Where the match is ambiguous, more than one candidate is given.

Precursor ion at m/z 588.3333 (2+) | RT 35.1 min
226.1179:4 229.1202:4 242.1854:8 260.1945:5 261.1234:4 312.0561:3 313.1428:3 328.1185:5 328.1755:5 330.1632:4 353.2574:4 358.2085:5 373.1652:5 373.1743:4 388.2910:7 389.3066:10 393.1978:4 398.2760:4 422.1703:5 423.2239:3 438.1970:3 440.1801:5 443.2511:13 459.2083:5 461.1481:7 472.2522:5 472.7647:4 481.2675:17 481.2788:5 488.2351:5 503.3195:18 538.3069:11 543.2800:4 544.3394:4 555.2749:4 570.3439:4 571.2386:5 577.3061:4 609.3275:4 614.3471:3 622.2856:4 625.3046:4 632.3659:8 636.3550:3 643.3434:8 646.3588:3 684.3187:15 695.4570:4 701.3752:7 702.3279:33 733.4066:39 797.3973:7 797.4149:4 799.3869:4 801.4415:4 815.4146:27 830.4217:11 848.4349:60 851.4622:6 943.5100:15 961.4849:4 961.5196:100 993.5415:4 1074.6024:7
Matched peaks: 260.1945 -> y2 +LK; 388.2910 -> y3 +K; 503.3195 -> y4 +D; 632.3659 -> y5 +E; 733.4066 -> y6 +T; 848.4349 -> y7 +D; 961.5196 -> y8 +L; 481.2675 -> y8^2+; 1074.6024 -> y9 +L; 443.2511 -> b4; 242.1854 -> y2-H2O; 614.3471 -> y5-H2O; 358.2085 -> y6-H2O^2+; 830.4217 -> y7-H2O; 943.5100 -> y8-H2O; 472.2522 -> y8-H2O^2+; 229.1202 -> int(LD); 330.1632 -> int(LDT); 373.1743 -> int(EDK); 459.2083 -> int(LDTE); 461.1481 -> int(DTED)
Peptide candidates: {"TLLDTEDKLK": "99%"}
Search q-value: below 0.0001; Protein match: CAP-Gly domain-containing linker protein 1 (CLIP1, P30622); Residues: 1050-1059; Taxon: Homo sapiens; Residues the ladder does not order: L9-K10

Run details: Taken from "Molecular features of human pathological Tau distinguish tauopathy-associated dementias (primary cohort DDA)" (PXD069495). Sample organism: Homo sapiens. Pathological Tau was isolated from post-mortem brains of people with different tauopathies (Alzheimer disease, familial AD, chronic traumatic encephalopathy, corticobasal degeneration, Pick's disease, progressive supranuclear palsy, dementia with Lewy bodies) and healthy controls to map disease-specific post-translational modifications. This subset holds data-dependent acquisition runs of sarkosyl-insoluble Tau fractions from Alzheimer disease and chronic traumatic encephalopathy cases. Sample conditions: material: cerebral cortex; clinical group: Alzheimer disease; extract: sarkosyl-insoluble fraction. Proteolytic enzyme: trypsin. The mass spectrometer was timsTOF Pro.